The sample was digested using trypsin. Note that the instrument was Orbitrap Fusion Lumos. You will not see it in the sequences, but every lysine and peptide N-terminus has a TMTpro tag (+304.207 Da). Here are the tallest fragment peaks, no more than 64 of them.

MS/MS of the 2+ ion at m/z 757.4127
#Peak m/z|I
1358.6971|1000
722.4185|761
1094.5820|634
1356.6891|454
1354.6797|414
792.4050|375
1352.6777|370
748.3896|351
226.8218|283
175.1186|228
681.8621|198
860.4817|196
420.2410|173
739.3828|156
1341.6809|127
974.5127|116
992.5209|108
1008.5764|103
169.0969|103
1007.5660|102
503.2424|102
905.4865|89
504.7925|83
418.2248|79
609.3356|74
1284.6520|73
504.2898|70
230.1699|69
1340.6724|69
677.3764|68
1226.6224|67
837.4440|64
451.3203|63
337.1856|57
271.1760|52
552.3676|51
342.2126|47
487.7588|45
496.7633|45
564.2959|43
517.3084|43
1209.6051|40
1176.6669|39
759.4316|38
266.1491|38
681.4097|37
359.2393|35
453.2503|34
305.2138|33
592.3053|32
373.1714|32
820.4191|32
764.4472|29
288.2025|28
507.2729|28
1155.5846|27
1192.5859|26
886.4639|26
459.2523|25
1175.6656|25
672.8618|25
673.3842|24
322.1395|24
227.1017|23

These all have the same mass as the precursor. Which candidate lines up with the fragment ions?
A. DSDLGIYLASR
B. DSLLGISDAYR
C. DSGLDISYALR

C. Matched b and y ions: 9 for A, 5 for B and 16 for C.

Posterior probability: 99%
Annotation:
- y1, 175.1186
- y2, 288.2025
- y3, 359.2393
- y5, 609.3356
- y6, 722.4185
- y7, 837.4440
- y10, 1094.5820
- b1, 420.2410
- b2, 507.2729
- b3, 564.2959
- b4, 677.3764
- b5, 792.4050
- b6, 905.4865
- b7, 992.5209
- b8, 1155.5846
- b9, 1226.6224
- y2-NH3, 271.1760
- y3-NH3, 342.2126
- y4-H2O, 504.2898
- y5-NH3, 592.3053
- y7-NH3, 820.4191
- b7-H2O, 974.5127
- internal-SYA, 322.1395
- internal-SGLD, 373.1714
- intact tag, 305.2138